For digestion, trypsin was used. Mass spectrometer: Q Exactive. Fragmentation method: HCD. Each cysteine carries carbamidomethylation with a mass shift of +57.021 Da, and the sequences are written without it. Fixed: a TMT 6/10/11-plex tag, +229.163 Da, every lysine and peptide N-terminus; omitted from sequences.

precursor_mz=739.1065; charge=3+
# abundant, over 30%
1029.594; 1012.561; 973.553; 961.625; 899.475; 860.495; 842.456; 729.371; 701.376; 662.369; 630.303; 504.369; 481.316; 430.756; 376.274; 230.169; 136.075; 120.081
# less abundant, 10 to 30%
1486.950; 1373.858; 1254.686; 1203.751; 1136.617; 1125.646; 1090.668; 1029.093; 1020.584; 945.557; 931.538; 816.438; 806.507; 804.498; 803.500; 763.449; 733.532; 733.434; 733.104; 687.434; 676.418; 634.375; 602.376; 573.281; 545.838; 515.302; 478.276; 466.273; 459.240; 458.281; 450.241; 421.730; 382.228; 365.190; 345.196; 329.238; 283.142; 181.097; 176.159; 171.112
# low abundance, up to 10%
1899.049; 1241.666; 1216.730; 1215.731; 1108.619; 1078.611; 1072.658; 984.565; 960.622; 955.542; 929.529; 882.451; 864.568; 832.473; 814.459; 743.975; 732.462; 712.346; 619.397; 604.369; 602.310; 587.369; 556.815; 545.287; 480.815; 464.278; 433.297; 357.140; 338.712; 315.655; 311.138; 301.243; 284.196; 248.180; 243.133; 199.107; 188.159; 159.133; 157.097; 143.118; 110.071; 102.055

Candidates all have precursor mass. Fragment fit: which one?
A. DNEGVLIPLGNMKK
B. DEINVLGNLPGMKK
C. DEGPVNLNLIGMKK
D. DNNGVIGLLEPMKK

DNNGVIGLLEPMKK, option D. Looking at matched b and y ions, we get 5 for A, 5 for B, 4 for C and 23 for D.

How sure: 99%
What each peak is: 376.274 is y1 +K, 733.532 is y2 +K, 864.568 is y3 +M, 961.625 is y4 +P, 481.316 is y4++, 1090.668 is y5 +E, 545.838 is y5++, 1203.751 is y6 +L, 602.376 is y6++, 1373.858 is y8 +GL, 687.434 is y8++, 1486.950 is y9 +I, 743.975 is y9++, 345.196 is b1 +D, 459.240 is b2 +N, 573.281 is b3 +N, 630.303 is b4 +G, 729.371 is b5 +V, 842.456 is b6 +I, 899.475 is b7 +G, 1012.561 is b8 +L, 1125.646 is b9 +L, 1254.686 is b10 +E, 1072.658 is y5-H2O, 712.346 is b5-NH3, 882.451 is b7-NH3, 1108.619 is b9-NH3, 545.287 is a3, 602.310 is a4, 701.376 is a5, 814.459 is a6, 984.565 is a8, 733.104 is precursor-H2O+++, 733.434 is precursor-NH3+++, 284.196 is int(IGL), 102.055 is E immonium, 230.169 is whole tag